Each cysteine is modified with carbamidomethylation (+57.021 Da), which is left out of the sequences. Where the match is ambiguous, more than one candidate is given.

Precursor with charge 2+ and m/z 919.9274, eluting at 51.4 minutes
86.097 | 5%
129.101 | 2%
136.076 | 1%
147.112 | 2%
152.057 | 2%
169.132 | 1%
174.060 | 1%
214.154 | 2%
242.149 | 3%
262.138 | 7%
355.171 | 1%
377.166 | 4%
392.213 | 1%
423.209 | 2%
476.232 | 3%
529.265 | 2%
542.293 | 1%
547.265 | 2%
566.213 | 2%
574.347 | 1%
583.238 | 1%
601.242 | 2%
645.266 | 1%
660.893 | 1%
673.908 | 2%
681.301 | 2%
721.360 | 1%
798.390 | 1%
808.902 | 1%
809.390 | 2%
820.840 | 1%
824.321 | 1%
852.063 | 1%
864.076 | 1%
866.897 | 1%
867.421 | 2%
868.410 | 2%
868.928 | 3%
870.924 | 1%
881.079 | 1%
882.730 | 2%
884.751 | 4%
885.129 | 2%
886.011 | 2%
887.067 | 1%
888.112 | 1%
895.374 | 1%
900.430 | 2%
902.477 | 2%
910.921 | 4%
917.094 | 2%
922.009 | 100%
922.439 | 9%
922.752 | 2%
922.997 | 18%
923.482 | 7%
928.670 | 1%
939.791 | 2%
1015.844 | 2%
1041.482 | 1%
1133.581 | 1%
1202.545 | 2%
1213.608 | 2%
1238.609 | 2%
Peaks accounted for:
mz,ion
262.138,y2
86.097,immonium L/I
377.166,y3
910.921,prec-H2O++
242.149,b2
476.232,y4
547.265,y5
129.101,y1-H2O
147.112,y1
1238.609,y11
601.242,b5
214.154,a2
529.265,y5-H2O
583.238,b5-H2O
Interpretation: QLEDDPFSNFVAVN(deam)DK
Estimated probability: 85%
Elemental formula: C81H119N19O30
Intensity explained: 16%
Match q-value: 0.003
Protein match: 30S ribosomal protein S1 (rpsA, A0ABR6V6Z3)
Protein positions: 435-450
Taxon: Pseudomonas taiwanensis
Order taken from the database: Q1-L2, E3-D5, P6-V11

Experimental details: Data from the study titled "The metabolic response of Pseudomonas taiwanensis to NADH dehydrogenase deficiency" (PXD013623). This sample is of Pseudomonas taiwanensis origin. Sample conditions: strain: VLB120; material: cells. The protein sample was treated with trypsin for digestion. The mass spectrometer used for acquisition was 6550 iFunnel Q-TOF LC/MS.